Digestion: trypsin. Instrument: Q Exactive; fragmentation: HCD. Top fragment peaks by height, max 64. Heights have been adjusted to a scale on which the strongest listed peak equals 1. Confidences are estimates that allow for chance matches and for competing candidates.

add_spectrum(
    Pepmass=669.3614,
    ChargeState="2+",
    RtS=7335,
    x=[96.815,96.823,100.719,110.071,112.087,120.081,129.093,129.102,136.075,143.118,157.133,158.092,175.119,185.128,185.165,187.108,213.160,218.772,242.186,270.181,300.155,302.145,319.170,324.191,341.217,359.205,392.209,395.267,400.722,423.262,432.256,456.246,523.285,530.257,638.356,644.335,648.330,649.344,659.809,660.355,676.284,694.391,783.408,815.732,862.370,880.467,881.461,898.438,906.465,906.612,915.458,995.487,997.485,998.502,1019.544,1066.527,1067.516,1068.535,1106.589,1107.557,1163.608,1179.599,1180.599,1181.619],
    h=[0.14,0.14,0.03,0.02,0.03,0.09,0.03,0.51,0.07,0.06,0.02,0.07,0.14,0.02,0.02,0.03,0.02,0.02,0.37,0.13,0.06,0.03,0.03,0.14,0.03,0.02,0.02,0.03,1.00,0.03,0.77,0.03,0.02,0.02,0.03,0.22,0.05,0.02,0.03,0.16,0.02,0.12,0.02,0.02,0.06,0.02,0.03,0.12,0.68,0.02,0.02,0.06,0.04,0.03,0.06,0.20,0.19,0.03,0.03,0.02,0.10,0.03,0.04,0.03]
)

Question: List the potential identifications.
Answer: (pyro)-QVLVDRPDLSGR
Conf.: confident

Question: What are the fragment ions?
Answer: 175.119 is y1, 319.170 is y3, 432.256 is y4, 644.335 is y6, 400.722 is y7++, 915.458 is y8, 324.191 is b3, 423.262 is b4, 694.391 is b6, 906.465 is b8, 1019.544 is b9, 1106.589 is b10, 1163.608 is b11, 158.092 is y1-NH3, 302.145 is y3-NH3, 530.257 is y5-NH3, 783.408 is y7-NH3, 392.209 is y7-NH3++, 898.438 is y8-NH3, 395.267 is a4, 660.355 is precursor-H2O++, 185.165 is int(VL-CO), 213.160 is int(VL), 112.087 is imm(R-NH3)